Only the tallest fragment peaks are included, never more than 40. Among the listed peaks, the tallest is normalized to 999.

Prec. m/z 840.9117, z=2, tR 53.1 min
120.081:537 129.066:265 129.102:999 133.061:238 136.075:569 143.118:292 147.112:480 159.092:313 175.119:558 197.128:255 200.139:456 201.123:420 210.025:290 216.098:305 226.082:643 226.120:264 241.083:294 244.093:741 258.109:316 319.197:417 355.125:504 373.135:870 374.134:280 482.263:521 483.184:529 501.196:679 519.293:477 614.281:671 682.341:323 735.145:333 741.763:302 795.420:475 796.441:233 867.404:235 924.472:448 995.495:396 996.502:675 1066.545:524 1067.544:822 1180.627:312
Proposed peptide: QGADT[+27.9949]LAFMSLLEEK (20%) or [+27.9949]-QGADTLAFMSLLEEK (20%)
Neutral mass: 1679.809 Da
Assigned peaks, assuming the first: imm. F at 120.081; y1-H2O at 129.102; y1 at 147.112; internal GAD at 244.093; b4-NH3 at 355.125; internal GADT[+27.9949] at 373.135; b5-H2O at 483.184; b5 at 501.196; b6 at 614.281; y8 at 996.502; y9 at 1067.544; y10 at 1180.627

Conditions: Sample origin: Mus musculus. The sample: material: keratinocytes; genotype: Cre-inducible TurboID-MAP3K1 transgenic. Enzymatic digestion was performed using trypsin. Instrument used: Orbitrap Eclipse. Fragmentation used: HCD.